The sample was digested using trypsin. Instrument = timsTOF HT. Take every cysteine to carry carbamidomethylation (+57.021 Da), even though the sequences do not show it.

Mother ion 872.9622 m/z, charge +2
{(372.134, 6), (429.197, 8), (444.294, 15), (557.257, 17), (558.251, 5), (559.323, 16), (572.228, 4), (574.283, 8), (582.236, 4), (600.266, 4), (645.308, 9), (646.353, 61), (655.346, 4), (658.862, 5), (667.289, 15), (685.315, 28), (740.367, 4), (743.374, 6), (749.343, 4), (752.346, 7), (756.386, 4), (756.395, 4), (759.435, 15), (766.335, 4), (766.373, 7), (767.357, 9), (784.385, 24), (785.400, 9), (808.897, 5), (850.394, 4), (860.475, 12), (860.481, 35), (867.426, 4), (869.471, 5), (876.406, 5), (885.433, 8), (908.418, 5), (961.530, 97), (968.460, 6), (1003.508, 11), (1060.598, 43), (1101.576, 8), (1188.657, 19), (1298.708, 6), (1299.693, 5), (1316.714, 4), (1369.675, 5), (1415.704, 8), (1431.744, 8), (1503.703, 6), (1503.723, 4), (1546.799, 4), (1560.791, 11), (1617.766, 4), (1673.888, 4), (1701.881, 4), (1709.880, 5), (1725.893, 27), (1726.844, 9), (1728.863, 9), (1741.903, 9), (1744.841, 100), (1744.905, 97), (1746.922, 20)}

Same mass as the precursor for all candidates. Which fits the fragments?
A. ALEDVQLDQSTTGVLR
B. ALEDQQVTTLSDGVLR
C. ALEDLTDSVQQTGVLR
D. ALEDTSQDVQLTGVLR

The peptide is ALEDQQVTTLSDGVLR (B).

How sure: 99%
What each peak is: 444.294 is y4; 559.323 is y5 +D; 646.353 is y6 +S; 759.435 is y7 +L; 860.481 is y8 +T; 961.530 is y9 +T; 1060.598 is y10 +V; 1188.657 is y11 +Q; 1316.714 is y12 +Q; 658.862 is y12^2; 1431.744 is y13 +D; 1560.791 is y14 +E; 1673.888 is y15 +L; 429.197 is b4; 557.257 is b5 +Q; 685.315 is b6 +Q; 784.385 is b7 +V; 885.433 is b8 +T; 1298.708 is y12-H2O; 1299.693 is y12-NH3; 766.373 is b7-H2O; 767.357 is b7-NH3; 867.426 is b8-H2O; 968.460 is b9-H2O; 756.386 is a7; 1744.905 is precursor